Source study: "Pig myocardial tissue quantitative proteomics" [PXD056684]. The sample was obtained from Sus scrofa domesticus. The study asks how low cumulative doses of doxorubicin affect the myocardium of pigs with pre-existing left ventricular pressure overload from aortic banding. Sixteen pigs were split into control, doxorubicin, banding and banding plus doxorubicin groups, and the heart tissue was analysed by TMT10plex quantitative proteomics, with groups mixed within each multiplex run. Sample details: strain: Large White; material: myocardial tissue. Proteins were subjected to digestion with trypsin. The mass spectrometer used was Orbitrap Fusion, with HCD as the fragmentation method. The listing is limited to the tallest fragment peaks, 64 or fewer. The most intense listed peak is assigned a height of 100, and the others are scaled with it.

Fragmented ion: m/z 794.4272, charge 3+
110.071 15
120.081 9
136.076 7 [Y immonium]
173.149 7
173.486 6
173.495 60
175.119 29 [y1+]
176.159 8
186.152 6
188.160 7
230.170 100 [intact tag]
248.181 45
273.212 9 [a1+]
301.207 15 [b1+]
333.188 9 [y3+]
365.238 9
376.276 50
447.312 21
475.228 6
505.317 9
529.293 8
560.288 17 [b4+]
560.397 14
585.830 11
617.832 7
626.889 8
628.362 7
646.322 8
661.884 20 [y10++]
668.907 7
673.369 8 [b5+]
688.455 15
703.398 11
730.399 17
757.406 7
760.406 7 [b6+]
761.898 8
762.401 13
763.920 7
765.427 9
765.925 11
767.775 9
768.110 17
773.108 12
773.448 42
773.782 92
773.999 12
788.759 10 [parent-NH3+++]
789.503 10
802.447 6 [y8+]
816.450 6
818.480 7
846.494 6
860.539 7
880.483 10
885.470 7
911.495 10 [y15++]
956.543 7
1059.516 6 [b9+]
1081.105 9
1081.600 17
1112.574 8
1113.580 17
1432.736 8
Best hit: (+229.16)-AGSDISPSDK(+229.16)YGLAVEGTR
Assignment confidence: 0.90
Mods: a TMT 6/10/11-plex tag on the N-terminus and a TMT 6/10/11-plex tag on K10; Elemental formula: C97[13C]8H171N25[15N]2O35; Mass error: -1.8 ppm; Explained intensity: 26%; Backbone bonds with an ion: 8 of 18; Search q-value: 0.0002; Order not fixed by the main ion series: G2-D4, P7-D9, K10-Y11, G12-E16, G17-T18